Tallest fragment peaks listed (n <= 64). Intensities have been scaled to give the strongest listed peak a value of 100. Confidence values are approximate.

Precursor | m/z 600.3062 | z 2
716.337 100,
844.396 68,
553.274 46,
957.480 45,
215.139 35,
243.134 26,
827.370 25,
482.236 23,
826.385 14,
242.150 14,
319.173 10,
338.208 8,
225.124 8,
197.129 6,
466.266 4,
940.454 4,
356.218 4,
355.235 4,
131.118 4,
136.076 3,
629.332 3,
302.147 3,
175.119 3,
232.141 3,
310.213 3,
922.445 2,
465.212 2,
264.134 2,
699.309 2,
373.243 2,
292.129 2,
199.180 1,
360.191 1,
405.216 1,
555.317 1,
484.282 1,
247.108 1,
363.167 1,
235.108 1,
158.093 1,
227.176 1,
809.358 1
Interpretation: ELLQYAYSGR
Assignment confidence: firm
Not ruled out: -
Modifications: none
Mass error: -0.3 ppm
Matched intensity: 96%
Backbone bonds with an ion: 8 of 9
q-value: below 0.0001
From protein: Kelch-like protein diablo (LOC113493712, A0A7E5VGR5)
Position in protein: 102-111
Protein's organism: Trichoplusia ni
Precursor neutral mass: 1198.598 Da
Labelled peaks:
y1: 175.12
y2: 232.14
y3: 319.17
y4: 482.24
y5: 553.27
y6: 716.34
y7: 844.40
y8: 957.48
b2: 243.13
b3: 356.22
b4: 484.28
y1-NH3: 158.09
y3-NH3: 302.15
y4-NH3: 465.21
y6-NH3: 699.31
y7-H2O: 826.39
y7-NH3: 827.37
y8-NH3: 940.45
b2-H2O: 225.12
b3-H2O: 338.21
b4-H2O: 466.27
b5-H2O: 629.33
a2: 215.14
int(LL-CO): 199.18
int(LL): 227.18
int(YA): 235.11
int(LQ): 242.15
int(QY-CO): 264.13
int(QY): 292.13
int(LLQ): 355.24
int(QYA): 363.17
int(LQY): 405.22
immonium Y: 136.08

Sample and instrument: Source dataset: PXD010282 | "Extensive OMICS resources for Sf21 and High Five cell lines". The study covers Spodoptera frugiperda and Trichoplusia ni. Sample details: strain: High Five; material: cells; extract: tryptic peptides, high pH reversed-phase prefractionated; method: MaxQuant Andromeda peak list, HCD FTMS. Proteolytic enzyme: trypsin. Processing: isotope clusters collapsed and converted to charge 1; other peaks left as measured.